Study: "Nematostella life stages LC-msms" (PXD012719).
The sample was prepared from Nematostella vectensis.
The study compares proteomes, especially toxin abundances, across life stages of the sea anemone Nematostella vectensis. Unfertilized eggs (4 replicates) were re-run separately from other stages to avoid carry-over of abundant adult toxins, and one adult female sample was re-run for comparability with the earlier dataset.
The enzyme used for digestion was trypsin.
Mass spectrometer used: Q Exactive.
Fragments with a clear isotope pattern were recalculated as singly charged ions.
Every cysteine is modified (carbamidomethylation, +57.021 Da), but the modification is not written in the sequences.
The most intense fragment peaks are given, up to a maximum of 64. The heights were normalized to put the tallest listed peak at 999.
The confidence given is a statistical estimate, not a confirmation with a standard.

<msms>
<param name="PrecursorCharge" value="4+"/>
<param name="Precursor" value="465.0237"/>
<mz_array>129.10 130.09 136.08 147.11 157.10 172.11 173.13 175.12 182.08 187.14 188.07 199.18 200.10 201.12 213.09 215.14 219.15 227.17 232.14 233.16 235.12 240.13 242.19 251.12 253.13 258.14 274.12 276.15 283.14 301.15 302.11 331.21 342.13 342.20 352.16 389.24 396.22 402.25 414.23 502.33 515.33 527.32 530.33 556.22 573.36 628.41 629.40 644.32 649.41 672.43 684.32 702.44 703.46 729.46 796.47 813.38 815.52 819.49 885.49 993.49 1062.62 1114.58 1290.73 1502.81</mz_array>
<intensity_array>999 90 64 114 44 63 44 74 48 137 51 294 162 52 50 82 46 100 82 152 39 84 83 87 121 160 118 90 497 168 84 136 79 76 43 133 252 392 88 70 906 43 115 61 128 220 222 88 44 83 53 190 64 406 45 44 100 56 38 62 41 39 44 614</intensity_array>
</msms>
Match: ILKPDEVDKFVAIIEK
Match confidence: 0.99
Elemental formula: C87H145N19O25; Theoretical neutral mass: 1856.0659 Da; Explained intensity: 35%; Precursor neutral mass: 1856.066 Da; Residues whose order the peaks leave open: P4-D5, E6-V7, D8-K9
Matched peaks: y1+ (147.11), y2+ (276.15), y3+ (389.24), y4+ (502.33), y5+ (573.36), y6+ (672.43), y7+ (819.49), y9+ (1062.62), y11+ (1290.73), y13+ (1502.81), b2+ (227.17), y1-H2O+ (129.10), y1-NH3+ (130.09), y2-H2O+ (258.14), a2+ (199.18), internal PDE (342.13), internal PDEVD (556.22), internal PDEVDK (684.32)